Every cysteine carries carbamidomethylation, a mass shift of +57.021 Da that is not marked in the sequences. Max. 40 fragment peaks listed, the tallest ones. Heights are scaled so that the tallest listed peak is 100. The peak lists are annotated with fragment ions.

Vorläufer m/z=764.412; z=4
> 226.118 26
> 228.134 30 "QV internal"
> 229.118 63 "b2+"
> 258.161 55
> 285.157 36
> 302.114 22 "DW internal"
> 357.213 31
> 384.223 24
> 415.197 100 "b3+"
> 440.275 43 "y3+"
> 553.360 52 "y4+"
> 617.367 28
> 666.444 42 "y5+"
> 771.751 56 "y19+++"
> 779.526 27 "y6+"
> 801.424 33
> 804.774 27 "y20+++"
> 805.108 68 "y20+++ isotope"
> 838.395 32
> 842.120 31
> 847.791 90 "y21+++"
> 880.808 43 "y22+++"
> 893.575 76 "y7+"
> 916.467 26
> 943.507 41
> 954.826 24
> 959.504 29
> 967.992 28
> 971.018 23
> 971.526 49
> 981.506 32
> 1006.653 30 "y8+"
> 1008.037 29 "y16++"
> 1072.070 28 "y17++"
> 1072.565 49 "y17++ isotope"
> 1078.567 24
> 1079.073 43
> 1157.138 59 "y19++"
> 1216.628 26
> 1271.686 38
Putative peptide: LDWVEVGLQVCRQGYNMLNLLIHRK (0.99)
Molecular formula: C136H220N40O36S2
From protein: Pre-mRNA-processing-splicing factor 8 (PRPF8, Q6P2Q9)
Position in protein: 487-511

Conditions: organism=Homo sapiens. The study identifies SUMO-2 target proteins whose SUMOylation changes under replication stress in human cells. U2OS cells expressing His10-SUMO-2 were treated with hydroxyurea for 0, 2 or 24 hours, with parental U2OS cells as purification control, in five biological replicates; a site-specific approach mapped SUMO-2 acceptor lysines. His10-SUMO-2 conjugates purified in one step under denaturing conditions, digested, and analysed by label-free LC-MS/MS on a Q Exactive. Sample details: strain: U2OS; treatment: hydroxyurea; time: 24 h; extract: His10-SUMO-2 conjugate purification (denaturing). The peptides result from digestion with trypsin. The peptide ions were fragmented by HCD.